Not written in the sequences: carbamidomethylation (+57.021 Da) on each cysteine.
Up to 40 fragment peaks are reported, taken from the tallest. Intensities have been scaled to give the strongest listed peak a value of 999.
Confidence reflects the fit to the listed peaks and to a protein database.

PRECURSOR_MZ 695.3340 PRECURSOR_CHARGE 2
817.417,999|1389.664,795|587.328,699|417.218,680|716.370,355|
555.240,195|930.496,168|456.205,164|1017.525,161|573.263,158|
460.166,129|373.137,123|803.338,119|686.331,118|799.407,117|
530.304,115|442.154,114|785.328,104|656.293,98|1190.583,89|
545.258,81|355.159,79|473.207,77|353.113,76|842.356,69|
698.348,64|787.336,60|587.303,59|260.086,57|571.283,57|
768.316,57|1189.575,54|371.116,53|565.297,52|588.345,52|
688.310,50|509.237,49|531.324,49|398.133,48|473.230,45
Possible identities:
- AEGDSITEGIGQGR [99%]
Calculated monoisotopic mass: 1388.6532 Da; Precursor error: +0.2 ppm; Matched intensity: 80%; Backbone bonds with an ion: 8 of 13; Source protein: Cysteine synthase (BruAb1_1058, Q57D78); Observed mass: 1388.653 Da; Residues the ladder does not order: A1-E2, G3-D4, G11-R14
Assignments: 260.086 [internal-GDS], 373.137 [b4+], 417.218 [y4+], 442.154 [b5-H2O+], 460.166 [b5+], 530.304 [y5+], 555.240 [b6-H2O+], 587.328 [y6+], 656.293 [b7-H2O+], 686.331 [precursor-H2O++], 698.348 [y7-H2O+], 716.370 [y7+], 785.328 [b8-H2O+], 799.407 [y8-H2O+], 803.338 [b8+], 817.417 [y8+], 842.356 [b9-H2O+], 930.496 [y9+], 1017.525 [y10+], 1189.575 [y12+], 1389.664 [precursor+]

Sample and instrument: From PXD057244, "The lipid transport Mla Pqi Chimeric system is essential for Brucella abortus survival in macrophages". The sample was prepared from Brucella abortus. Sample conditions: material: cell lysate; extract: Strep-tag affinity pull-down of MpcA (MagStrep XT beads). Digestion protease: trypsin. Source instrument: timsTOF Pro.